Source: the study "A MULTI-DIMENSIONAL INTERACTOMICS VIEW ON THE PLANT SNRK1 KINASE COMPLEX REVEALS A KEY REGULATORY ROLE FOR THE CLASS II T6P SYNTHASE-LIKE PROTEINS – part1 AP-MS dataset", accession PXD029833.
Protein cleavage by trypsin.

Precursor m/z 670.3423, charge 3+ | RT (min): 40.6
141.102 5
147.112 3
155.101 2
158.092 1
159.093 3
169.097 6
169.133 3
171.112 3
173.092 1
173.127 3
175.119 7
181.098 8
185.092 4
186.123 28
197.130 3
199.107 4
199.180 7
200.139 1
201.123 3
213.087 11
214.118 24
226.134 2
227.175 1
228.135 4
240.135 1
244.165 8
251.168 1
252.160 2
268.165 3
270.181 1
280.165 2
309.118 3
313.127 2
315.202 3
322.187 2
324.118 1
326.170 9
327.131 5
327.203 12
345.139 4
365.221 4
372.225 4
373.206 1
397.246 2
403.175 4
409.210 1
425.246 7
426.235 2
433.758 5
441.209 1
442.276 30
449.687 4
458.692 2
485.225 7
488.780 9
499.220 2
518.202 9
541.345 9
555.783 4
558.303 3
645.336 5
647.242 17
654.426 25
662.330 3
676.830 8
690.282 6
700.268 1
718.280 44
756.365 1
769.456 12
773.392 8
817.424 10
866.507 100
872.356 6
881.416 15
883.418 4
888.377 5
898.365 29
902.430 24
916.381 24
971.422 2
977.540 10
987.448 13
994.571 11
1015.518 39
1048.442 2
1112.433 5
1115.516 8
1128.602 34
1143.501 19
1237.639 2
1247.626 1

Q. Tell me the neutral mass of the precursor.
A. 2008.005 Da; that is (m/z − 1.00728) times 3.

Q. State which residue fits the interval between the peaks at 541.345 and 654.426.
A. Subtraction gives 113.081, which matches the residue mass of leucine or isoleucine (L/I) (113.084).

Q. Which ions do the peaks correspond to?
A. 141.102 internal AP-CO, 158.092 y1-NH3, 169.097 internal AP, 171.112 internal VA, 173.127 internal TV-CO, 175.119 y1, 181.098 internal PT-H2O, 185.092 internal PD-CO, 199.107 internal PT, 200.139 internal VQ-CO, 201.123 internal TV, 213.087 internal PD, 228.135 internal VQ, 268.165 internal PVA, 326.170 internal PDL, 403.175 b3, 425.246 y4-NH3, 426.235 internal PTVQ, 433.758 y8²⁺, 442.276 y4, 449.687 b8-H2O²⁺, 458.692 b8²⁺, 488.780 y9-H2O²⁺, 499.220 b9-H2O²⁺, 518.202 b4, 541.345 y5, 647.242 b5, 654.426 y6, 690.282 a6, 700.268 b6-H2O, 718.280 b6, 769.456 y7, 866.507 y8, 898.365 b8-H2O, 916.381 b8, 977.540 y9-NH3, 994.571 y9, 1115.516 a10, 1143.501 b10

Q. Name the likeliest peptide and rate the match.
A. RMDDEAPTVQPDLVPVAR
Estimated confidence: 99%
Alternatives: none found

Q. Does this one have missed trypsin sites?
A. It contains 1, located after R1.

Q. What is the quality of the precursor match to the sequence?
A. The expected m/z is 670.3422, making the error +0.1 ppm.

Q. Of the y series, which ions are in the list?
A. y1, y4, y5, y6, y7, y8 and y9.